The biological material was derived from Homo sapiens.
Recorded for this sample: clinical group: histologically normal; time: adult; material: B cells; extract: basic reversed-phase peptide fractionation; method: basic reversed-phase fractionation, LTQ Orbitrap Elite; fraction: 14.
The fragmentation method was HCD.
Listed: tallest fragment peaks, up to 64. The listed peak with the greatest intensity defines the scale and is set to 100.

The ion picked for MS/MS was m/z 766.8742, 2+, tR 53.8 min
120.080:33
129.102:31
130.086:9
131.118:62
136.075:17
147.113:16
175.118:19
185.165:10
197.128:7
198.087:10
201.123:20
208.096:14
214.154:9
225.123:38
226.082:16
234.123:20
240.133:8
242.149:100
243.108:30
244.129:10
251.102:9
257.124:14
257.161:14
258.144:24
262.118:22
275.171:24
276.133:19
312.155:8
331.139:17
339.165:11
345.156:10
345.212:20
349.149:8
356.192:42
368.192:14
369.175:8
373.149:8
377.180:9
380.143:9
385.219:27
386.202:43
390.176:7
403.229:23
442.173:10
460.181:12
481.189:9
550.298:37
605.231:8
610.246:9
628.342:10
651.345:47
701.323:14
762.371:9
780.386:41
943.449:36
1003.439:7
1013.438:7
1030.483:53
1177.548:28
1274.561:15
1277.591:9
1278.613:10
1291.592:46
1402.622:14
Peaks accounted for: 120.08 = imm(F); 129.10 = y1-H2O; 130.09 = y1-NH3; 136.08 = imm(Y); 147.11 = y1; 214.15 = a2; 225.12 = b2-NH3; 234.12 = internal-NF-CO; 242.15 = b2; 243.11 = internal-QN; 251.10 = internal-SY; 257.12 = internal-QQ; 257.16 = y2-H2O; 258.14 = y2-NH3; 262.12 = internal-NF; 275.17 = y2; 276.13 = internal-FQ; 331.14 = internal-NFS-H2O; 339.17 = b3-NH3; 349.15 = internal-NFS; 356.19 = b3; 377.18 = internal-TFQ; 380.14 = internal-SYE; 385.22 = y3-H2O; 386.20 = y3-NH3; 390.18 = internal-QNF; 403.23 = y3; 481.19 = internal-SYET; 550.30 = y4; 651.35 = y5; 701.32 = y11-H2O^2; 762.37 = y6-H2O; 780.39 = y6; 943.45 = y7; 1030.48 = y8; 1177.55 = y9; 1274.56 = y10-NH3; 1291.59 = y10; 1402.62 = y11-NH3
Plausible peptides:
- IQNFSYETFQQK - secure
Modified residues: none
Chemical formula: C70H101N17O22
Monoisotopic mass: 1531.7307 Da
Intensity explained: 75%
Neutral mass: 1531.734 Da